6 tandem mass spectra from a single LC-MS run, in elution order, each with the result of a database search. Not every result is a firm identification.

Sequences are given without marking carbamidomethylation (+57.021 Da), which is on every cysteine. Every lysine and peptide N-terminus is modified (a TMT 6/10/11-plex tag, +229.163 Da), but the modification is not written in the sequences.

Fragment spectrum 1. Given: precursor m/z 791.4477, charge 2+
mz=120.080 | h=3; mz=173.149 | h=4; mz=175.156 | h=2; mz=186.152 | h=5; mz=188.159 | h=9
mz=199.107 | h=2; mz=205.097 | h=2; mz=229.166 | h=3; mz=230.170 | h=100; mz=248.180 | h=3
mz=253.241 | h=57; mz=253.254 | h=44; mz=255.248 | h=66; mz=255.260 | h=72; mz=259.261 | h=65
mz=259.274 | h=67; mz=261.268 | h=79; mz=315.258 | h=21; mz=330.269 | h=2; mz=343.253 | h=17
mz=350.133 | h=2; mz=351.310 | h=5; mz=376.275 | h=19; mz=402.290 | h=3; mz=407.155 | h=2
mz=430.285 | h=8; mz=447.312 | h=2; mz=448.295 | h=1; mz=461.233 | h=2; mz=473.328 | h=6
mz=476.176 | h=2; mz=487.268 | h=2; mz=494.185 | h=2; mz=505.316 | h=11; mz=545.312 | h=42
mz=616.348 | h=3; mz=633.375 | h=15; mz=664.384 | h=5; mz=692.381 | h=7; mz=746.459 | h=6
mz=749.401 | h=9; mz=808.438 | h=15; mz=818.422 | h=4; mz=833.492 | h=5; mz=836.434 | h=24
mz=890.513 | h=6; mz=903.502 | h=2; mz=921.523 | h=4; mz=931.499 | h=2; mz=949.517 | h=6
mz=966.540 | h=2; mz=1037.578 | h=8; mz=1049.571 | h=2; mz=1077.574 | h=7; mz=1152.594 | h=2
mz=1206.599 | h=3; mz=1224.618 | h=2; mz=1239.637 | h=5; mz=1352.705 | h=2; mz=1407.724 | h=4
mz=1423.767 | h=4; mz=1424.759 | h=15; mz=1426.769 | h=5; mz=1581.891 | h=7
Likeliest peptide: LSDFGSIQEK (confidence 0.99)
Modifications: only the fixed ones | Precursor error: -0.5 ppm | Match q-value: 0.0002 | Order taken from the database: none
Identified fragments: immonium F (120.080); whole tag (230.170); a1 (315.258); b1 (343.253); internal SDF (350.133); y1 (376.275); a2 (402.290); internal SDFG (407.155); b2 (430.285); y2 (505.316); b3 (545.312); y3-NH3 (616.348); y3 (633.375); a4 (664.384); b4 (692.381); y4 (746.459); b5 (749.401); a6 (808.438); b6-H2O (818.422); y5 (833.492); b6 (836.434); y6 (890.513); a7 (921.523); b7-H2O (931.499); b7 (949.517); y7 (1037.578); b8 (1077.574); y9 (1239.637); parent (1581.891)

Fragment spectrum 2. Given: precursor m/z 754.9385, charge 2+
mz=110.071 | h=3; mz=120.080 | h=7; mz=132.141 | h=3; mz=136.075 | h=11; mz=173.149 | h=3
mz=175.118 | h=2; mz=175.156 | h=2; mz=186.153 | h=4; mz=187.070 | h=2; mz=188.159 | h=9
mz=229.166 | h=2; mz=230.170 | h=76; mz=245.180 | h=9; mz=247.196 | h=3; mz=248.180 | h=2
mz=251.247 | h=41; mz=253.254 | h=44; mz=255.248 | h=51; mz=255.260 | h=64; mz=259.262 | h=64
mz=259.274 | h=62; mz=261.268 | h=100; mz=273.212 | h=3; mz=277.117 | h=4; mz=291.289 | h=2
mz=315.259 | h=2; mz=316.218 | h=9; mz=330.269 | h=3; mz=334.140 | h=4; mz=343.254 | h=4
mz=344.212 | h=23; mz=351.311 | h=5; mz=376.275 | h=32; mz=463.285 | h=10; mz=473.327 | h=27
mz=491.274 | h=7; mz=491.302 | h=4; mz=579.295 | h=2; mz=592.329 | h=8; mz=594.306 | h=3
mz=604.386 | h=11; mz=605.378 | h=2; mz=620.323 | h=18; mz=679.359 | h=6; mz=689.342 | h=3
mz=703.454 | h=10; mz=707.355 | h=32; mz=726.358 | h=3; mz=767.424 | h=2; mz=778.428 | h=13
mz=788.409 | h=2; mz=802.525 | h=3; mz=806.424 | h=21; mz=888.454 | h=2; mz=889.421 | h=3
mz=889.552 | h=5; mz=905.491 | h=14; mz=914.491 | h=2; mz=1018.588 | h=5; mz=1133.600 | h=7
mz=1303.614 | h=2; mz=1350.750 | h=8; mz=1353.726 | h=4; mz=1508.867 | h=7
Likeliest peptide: NFESVVLDK (confidence 0.99)
Modifications: only the fixed ones | Precursor error: -1.8 ppm | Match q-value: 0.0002 | Order taken from the database: F2-E3
Identified fragments: immonium F (120.080); whole tag (230.170); a1 (316.218); b1 (344.212); y1 (376.275); a2 (463.285); y2 (491.302); a3 (592.329); y3 (604.386); b3 (620.323); a4 (679.359); b4-H2O (689.342); y4 (703.454); b4 (707.355); a5 (778.428); b5-H2O (788.409); y5 (802.525); b5 (806.424); y6 (889.552); b6 (905.491); b8 (1133.600); parent (1508.867)

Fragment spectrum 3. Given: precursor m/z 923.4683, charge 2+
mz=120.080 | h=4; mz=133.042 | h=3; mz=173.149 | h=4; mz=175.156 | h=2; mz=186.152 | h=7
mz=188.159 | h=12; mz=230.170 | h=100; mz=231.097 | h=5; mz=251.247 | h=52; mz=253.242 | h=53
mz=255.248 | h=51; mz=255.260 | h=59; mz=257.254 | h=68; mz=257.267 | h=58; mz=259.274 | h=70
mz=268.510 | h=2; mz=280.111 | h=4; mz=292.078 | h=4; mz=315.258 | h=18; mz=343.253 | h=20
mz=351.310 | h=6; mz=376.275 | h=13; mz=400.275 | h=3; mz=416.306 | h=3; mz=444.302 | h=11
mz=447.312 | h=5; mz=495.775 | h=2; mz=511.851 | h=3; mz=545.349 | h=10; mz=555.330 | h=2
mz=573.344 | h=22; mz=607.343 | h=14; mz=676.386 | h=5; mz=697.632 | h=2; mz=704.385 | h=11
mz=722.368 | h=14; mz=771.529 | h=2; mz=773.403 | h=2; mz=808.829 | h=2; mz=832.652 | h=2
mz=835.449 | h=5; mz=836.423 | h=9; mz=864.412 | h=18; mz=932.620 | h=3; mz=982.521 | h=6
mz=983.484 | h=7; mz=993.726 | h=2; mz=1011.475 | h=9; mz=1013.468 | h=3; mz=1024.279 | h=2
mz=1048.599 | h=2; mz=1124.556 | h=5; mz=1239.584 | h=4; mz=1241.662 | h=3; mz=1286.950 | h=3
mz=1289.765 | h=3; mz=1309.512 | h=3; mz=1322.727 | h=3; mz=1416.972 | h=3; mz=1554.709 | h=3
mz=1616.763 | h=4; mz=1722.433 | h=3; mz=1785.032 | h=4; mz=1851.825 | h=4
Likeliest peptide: LTEMCFIDCAK (confidence 0.99)
Modifications: only the fixed ones | Precursor error: -1.1 ppm | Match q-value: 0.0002 | Order taken from the database: none
Identified fragments: immonium F (120.080); immonium C(cam) (133.042); whole tag (230.170); a1 (315.258); b1 (343.253); y1 (376.275); a2 (416.306); b2 (444.302); y2 (447.312); a3 (545.349); b3-H2O (555.330); b3 (573.344); y3 (607.343); a4 (676.386); b4 (704.385); y4 (722.368); y5 (835.449); a5 (836.423); b5 (864.412); y6 (982.521); a6 (983.484); b6 (1011.475); b7 (1124.556); b8 (1239.584)

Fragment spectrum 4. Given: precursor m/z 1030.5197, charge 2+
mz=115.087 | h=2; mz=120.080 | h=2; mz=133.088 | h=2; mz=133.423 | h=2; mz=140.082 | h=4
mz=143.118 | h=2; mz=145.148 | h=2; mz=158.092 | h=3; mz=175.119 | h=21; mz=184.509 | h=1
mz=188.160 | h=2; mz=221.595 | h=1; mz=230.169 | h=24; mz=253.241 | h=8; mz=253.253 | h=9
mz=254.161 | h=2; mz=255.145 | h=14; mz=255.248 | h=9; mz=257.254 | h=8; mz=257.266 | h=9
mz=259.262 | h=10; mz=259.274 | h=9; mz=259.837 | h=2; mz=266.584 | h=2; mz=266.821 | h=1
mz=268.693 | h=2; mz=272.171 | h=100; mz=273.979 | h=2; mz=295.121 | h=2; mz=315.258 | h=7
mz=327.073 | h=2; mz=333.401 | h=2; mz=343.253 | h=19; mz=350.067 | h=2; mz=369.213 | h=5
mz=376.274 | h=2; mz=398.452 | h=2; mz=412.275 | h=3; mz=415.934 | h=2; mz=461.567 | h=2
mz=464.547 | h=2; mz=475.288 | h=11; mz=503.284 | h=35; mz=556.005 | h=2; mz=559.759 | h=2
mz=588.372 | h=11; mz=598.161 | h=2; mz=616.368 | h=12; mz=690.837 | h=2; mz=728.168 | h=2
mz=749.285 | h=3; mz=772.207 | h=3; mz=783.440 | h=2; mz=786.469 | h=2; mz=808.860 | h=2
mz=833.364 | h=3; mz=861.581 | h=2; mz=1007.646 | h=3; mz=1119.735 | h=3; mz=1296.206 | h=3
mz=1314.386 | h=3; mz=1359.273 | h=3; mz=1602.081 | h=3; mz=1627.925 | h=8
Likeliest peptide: LCIPTIGIVDSDCDPR (confidence 0.90)
Modifications: only the fixed ones | Precursor error: -1.6 ppm | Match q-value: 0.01 | Order taken from the database: P4-D10, S11-D14
Identified fragments: y1-NH3 (158.092); y1 (175.119); whole tag (230.169); y2-H2O (254.161); y2-NH3 (255.145); y2 (272.171); a1 (315.258); b1 (343.253); internal PTIG (369.213); a2 (475.288); b2 (503.284); a3 (588.372); b3 (616.368); y6 (749.285)

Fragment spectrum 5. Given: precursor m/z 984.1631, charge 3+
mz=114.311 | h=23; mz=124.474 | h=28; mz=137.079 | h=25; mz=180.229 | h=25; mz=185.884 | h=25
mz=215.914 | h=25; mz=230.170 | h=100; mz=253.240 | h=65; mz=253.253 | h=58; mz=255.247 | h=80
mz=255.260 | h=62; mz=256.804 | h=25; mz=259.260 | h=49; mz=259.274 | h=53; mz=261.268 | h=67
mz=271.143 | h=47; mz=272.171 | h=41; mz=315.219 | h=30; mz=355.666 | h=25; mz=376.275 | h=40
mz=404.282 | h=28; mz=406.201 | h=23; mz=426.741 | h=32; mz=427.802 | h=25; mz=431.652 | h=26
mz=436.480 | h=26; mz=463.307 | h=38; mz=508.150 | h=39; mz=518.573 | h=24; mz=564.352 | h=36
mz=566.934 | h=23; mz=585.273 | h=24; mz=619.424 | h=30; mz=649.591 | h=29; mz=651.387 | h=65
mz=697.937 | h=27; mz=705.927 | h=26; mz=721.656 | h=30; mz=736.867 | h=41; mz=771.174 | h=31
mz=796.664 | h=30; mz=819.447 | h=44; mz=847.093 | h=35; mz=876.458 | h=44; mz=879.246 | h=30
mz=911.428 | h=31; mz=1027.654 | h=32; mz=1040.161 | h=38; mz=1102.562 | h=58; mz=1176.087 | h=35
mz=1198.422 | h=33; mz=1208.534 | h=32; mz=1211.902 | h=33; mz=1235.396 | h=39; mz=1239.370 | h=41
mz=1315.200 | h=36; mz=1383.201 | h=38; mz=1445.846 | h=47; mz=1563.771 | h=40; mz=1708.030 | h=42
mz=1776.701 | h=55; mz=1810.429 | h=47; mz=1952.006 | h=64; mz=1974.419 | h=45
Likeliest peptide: VLTEM[Oxidation]GPEYQDIELASFMSTSK (confidence 0.90)
Modifications: oxidation on M5 | Precursor error: -2.8 ppm | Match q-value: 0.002 | Order taken from the database: V1-M5, P7-E8, Y9-M18
Identified fragments: whole tag (230.170); y1 (376.275); y2 (463.307); y3 (564.352); y4 (651.387); b5 (819.447); b6 (876.458); b8 (1102.562)

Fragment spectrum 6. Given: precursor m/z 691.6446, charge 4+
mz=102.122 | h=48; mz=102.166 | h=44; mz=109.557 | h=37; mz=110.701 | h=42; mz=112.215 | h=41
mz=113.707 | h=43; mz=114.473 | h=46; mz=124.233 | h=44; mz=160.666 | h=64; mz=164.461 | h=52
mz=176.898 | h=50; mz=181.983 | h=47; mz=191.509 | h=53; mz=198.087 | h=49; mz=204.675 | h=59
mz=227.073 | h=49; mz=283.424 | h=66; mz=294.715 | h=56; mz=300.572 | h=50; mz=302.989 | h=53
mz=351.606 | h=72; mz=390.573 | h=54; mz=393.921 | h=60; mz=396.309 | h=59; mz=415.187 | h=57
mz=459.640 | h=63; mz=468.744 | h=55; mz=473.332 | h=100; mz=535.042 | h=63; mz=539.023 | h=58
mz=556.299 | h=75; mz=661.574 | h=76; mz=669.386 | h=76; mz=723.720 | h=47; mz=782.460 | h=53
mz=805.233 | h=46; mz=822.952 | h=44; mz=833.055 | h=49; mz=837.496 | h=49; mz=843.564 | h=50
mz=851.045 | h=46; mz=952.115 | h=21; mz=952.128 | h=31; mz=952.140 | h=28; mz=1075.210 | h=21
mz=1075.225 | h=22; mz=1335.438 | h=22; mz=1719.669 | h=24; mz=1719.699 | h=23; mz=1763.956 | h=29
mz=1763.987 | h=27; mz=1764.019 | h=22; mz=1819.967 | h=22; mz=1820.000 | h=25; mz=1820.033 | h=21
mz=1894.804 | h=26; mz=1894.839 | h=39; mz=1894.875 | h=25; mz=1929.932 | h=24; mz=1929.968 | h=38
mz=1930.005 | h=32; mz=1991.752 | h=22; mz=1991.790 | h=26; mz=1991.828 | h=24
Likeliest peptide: YYILPDSLPLDTLLIDDTPK (confidence 0.60)
Identified fragments: y2 (473.332); b2 (556.299); b3 (669.386); b4 (782.460)

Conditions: Sample species: Mytilus galloprovincialis. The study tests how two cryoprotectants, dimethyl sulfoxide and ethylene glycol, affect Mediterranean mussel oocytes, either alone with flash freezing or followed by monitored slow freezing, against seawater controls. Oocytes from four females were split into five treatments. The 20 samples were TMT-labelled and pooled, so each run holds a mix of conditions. Sample conditions: material: oocytes; multiplexed conditions: seawater control, DMSO 1.5 M, ethylene glycol 1.5 M, each cryoprotectant with flash freezing or monitored slow freezing; fraction: 5. Proteolysis was carried out with trypsin. Source instrument: LTQ Orbitrap Elite.